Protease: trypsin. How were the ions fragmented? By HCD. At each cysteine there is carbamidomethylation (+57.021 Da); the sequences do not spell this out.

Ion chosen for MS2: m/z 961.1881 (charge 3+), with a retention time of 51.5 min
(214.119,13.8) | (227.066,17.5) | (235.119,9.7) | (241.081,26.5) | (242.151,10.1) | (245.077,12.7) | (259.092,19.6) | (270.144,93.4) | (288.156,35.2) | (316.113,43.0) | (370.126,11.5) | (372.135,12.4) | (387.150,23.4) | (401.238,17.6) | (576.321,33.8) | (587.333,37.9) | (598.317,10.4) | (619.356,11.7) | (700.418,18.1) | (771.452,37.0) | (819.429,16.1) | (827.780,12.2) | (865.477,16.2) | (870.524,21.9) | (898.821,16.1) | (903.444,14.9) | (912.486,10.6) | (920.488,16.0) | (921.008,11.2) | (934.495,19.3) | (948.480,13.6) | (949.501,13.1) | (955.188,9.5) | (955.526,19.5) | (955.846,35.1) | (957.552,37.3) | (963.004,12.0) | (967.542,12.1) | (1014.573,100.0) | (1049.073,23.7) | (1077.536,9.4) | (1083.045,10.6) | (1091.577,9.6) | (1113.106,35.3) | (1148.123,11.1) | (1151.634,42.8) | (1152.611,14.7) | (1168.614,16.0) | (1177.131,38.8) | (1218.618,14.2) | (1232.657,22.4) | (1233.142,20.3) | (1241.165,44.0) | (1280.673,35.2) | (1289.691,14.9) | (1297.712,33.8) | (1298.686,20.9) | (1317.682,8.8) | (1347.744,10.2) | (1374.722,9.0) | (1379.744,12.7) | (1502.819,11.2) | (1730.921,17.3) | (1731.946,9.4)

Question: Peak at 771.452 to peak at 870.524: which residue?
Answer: Between the peaks lies a gap of 99.072, matching valine (V), for which the residue mass is 99.068.

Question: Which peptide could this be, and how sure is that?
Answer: {"STVLQQQYNRVGKVEHGSVALPAIMR": "99%"}

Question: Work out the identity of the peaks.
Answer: internal LQ 242.151, b3-H2O 270.144, b3 288.156, b4 401.238, y11^2 576.321, y5 587.333, y6 700.418, y7 771.452, y23^3 865.477, y8 870.524, a8 920.488, b16^2 934.495, b8 948.480, prec-H2O^3 955.188, prec-NH3^3 955.526, y9 957.552, b17^2 963.004, y18^2 967.542, y10 1014.573, y19^2 1049.073, b20-NH3^2 1083.045, b20^2 1091.577, y20^2 1113.106, b21^2 1148.123, y11 1151.634, y21-NH3^2 1168.614, y21^2 1177.131, b10 1218.618, y22-NH3^2 1232.657, y22^2 1241.165, y12 1280.673, a11 1289.691, y23^2 1297.712, b11 1317.682, b12 1374.722, y13 1379.744, b13 1502.819, b15 1730.921